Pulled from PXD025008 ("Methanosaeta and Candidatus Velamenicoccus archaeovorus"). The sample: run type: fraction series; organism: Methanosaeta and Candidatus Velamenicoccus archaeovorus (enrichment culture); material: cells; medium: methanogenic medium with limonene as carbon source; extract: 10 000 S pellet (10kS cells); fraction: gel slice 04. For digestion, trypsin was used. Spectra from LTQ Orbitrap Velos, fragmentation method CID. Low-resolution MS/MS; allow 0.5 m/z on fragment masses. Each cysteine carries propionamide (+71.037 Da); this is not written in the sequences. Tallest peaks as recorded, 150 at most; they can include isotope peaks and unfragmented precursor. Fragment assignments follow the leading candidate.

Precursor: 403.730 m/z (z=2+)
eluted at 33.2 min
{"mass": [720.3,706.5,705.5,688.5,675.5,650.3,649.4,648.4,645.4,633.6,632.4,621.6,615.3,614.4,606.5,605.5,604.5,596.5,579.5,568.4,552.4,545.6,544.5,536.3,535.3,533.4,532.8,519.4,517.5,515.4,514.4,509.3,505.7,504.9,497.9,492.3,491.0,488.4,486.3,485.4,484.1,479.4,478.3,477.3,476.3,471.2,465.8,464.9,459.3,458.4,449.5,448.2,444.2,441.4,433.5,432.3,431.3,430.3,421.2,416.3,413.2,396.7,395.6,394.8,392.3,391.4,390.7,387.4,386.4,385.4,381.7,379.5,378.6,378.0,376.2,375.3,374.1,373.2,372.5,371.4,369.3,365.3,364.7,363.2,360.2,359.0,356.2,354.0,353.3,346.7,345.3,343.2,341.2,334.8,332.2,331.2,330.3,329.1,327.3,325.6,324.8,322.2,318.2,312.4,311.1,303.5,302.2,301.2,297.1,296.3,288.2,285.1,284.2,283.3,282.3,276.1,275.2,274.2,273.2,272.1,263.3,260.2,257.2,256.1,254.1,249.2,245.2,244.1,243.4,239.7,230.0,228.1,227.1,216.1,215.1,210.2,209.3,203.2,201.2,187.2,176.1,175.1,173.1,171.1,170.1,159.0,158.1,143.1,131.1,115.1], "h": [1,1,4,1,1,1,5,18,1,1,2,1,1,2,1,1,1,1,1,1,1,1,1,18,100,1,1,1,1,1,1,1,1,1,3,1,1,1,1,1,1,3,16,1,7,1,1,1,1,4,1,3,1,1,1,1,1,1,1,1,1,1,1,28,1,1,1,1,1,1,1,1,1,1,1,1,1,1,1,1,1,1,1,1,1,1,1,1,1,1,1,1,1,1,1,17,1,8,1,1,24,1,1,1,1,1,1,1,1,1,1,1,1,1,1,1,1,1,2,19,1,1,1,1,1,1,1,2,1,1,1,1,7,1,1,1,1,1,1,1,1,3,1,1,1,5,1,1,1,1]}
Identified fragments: 175.1 (y1 +R), 331.2 (y3 +GV), 478.3 (y4 +F), 535.3 (y5 +G), 648.4 (y6 +I), 324.8 (y6^2), 705.5 (y7 +G), 159.0 (b2 +TG), 272.1 (b3 +I), 329.1 (b4 +G), 476.3 (b5 +F), 458.4 (b5-H2O), 244.1 (a3), 448.2 (a5), 394.8 (parent-H2O^2), 459.3 (b5-H2O isotope), 477.3 (b5 isotope), 479.4 (y4 isotope), 536.3 (y5 isotope), 649.4 (y6 isotope), 706.5 (y7 isotope)
Candidate sequences:
- TGIGFGVR	secure
Modifications: none | Backbone bonds with an ion: 6 of 7